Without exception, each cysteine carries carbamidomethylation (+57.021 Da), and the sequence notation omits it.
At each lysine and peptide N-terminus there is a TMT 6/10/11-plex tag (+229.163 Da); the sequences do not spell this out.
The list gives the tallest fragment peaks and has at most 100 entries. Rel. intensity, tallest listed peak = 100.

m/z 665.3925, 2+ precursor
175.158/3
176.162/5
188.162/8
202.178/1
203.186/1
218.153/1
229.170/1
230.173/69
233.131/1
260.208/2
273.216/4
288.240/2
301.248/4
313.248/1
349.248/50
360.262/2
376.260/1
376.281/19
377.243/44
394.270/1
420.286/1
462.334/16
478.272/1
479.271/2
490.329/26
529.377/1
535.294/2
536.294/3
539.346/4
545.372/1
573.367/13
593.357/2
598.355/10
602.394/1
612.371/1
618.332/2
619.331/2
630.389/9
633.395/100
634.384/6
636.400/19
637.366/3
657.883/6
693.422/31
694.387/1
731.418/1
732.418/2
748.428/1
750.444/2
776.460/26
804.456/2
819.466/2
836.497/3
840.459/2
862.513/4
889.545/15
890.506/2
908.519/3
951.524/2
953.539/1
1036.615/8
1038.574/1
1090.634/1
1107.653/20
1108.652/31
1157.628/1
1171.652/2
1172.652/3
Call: FLM[+15.9949]GPYK
ID confidence: near certain, 99%
Theoretical neutral mass: 1328.7568 Da
Protein: Trigger factor domain protein (Dhaf_0732, B8FW10)
Stretches of unproven order: none
Ion assignments:
cleaved tag	230.173
a1	349.248
y1	376.281
b1	377.243
a2	462.334
b2	490.329
y2	539.346
b3-CH4SO	573.367
b4-CH4SO	630.389
parent-CH4SO(2+)	633.395
y3	636.400
b3	637.366
y4	693.422
b4	694.387
y5-CH4SO	776.460
y5	840.459
y6-CH4SO	889.545
b6-CH4SO	890.506
y6	953.539

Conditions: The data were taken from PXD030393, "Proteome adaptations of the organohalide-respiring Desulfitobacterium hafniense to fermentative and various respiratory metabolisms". Taxonomy: Desulfitobacterium hafniense DCB-2. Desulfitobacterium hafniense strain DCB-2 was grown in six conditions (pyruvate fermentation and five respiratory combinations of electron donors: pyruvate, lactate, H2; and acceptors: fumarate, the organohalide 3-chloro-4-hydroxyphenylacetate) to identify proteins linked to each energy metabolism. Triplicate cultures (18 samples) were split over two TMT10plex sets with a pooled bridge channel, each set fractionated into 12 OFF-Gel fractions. Digestion protease: trypsin. Acquisition: HCD on Orbitrap Fusion Lumos.